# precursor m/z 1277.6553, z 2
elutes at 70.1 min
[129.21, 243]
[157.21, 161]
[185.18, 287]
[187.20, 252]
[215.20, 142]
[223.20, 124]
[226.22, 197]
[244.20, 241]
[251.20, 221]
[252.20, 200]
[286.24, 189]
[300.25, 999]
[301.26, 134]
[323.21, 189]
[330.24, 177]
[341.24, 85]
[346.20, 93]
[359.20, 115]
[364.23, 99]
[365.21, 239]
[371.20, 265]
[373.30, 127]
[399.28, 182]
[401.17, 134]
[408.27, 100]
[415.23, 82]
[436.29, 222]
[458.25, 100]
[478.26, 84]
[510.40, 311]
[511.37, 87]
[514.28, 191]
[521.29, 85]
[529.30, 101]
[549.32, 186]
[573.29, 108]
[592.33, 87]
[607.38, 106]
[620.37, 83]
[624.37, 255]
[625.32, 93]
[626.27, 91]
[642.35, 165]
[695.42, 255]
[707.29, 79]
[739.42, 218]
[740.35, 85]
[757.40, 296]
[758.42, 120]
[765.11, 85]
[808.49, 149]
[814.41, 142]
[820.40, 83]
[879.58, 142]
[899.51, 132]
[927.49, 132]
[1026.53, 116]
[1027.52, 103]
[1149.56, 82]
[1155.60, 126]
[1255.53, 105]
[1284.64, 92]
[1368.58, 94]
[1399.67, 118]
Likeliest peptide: LADVDKDGLLDDEEFALANHLIK (0.99)
PTMs: none; Molecular formula: C113H180N28O39; Intensity explained: 52%; Cleavages seen: 15 of 22; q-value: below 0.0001; Organism: Homo sapiens
Fragment ions: 300.25 = b3 | 510.40 = y4 | 757.40 = b7 | 185.18 = b2 | 371.20 = a4 | 695.42 = y6 | 624.37 = y5 or b6-H2O | 129.21 = y1-H2O | 739.42 = b7-H2O | 514.28 = b5 | 399.28 = b4 | 642.35 = b6 | 157.21 = a2 | 808.49 = y7 | 879.58 = y8 | 814.41 = b8 | 927.49 = b9 | 899.51 = a9 or y16(2+) | 373.30 = y3 | 1155.60 = b11 or y10 | 758.42 = b7 isotope | 1399.67 = b13 or y12 | 1026.53 = y9 | 607.38 = y5-NH3 | 1284.64 = y11 | 511.37 = y4 isotope

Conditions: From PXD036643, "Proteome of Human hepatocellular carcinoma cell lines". The sample was taken from Homo sapiens. The sample: run type: fraction series; strain: HCCLM3; material: cultured cells; health: hepatocellular carcinoma; medium: DMEM with 10% fetal bovine serum; extract: whole-cell lysate tryptic peptides, high-pH reversed-phase fractionated; fraction: 4. Enzyme: trypsin. Instrument and fragmentation method: Q Exactive HF, HCD. Fragment m/z values are accurate only to about 0.5.